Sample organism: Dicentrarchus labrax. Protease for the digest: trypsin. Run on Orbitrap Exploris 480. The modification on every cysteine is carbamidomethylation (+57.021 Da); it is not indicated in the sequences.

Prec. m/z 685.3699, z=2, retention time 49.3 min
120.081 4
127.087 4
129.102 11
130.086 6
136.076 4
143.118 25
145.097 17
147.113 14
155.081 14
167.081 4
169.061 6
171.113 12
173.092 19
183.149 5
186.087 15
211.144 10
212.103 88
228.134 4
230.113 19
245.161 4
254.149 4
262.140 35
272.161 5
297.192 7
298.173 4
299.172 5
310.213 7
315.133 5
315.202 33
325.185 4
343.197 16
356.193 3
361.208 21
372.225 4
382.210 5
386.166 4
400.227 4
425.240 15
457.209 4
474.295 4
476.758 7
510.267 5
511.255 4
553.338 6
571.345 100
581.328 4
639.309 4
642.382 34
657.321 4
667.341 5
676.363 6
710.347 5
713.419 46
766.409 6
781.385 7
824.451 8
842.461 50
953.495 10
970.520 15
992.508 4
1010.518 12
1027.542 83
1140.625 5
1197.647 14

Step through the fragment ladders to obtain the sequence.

A neutral mass of 1368.725 Da follows from the precursor at m/z 685.3699 with charge 2+.

y series (read from the C-terminus; start 19.018, water plus a proton):
y1 147.113: +128.095 = K
y2 262.140: +115.027 = D
y3 361.208: +99.068 = V
y4 474.295: +113.087 = L/I
y5 571.345: +97.050 = P
y6 642.382: +71.037 = A
y7 713.419: +71.037 = A
y8 842.461: +129.042 = E
y9 970.520: +128.059 = Q
y10 1027.542: +57.022 = G
y11 1140.625: +113.083 = L/I
y12 1197.647: +57.022 = G
Gap from the last y ion to MH+: 172.09 = possibly A + T

b ions: N-terminus first, starting mass one proton (1.007):
b2 173.092: +172.085 = possibly A + T
b3 230.113: +57.021 = G
b4 343.197: +113.084 = L/I
b 657.321: +314.124 = possibly Q + W

Putting the steps together: [172.085]GLGQEAAPLVDK. This is not a full sequence. Leu and Ile weigh the same, so both are written L.

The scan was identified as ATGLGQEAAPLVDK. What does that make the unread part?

- AT: calculated 172.085, observed 172.085
Total: 1368.725 Da calculated, 1368.725 Da from the precursor.

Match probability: 99%
Assignments:
571.345 → y5
212.103 → b3-H2O
1027.542 → y10
842.461 → y8
713.419 → y7
262.140 → y2
642.382 → y6
315.202 → a4
143.118 → internal GL-CO
361.208 → y3
173.092 → b2
230.113 → b3
145.097 → a2
343.197 → b4
186.087 → internal GQ
425.240 → internal PLVD
970.520 → y9
147.113 → y1
155.081 → b2-H2O
1197.647 → y12
1010.518 → y10-NH3
171.113 → internal GL
129.102 → y1-H2O
953.495 → y9-NH3
211.144 → internal PL
824.451 → y8-H2O
310.213 → internal PLV
781.385 → b9-H2O
476.758 → y9-H2O++
130.086 → y1-NH3
553.338 → y5-H2O
676.363 → precursor-H2O++
183.149 → internal PL-CO
1140.625 → y11
710.347 → b8-H2O
382.210 → b5-H2O
272.161 → internal TGL
510.267 → b6-H2O
299.172 → internal LGQ
511.255 → b6-NH3
639.309 → b7-H2O
992.508 → b11-NH3
228.134 → internal GLG
386.166 → internal GQEA
474.295 → y4
254.149 → internal TGL-H2O
657.321 → b7
325.185 → b4-H2O
356.193 → internal GLGQ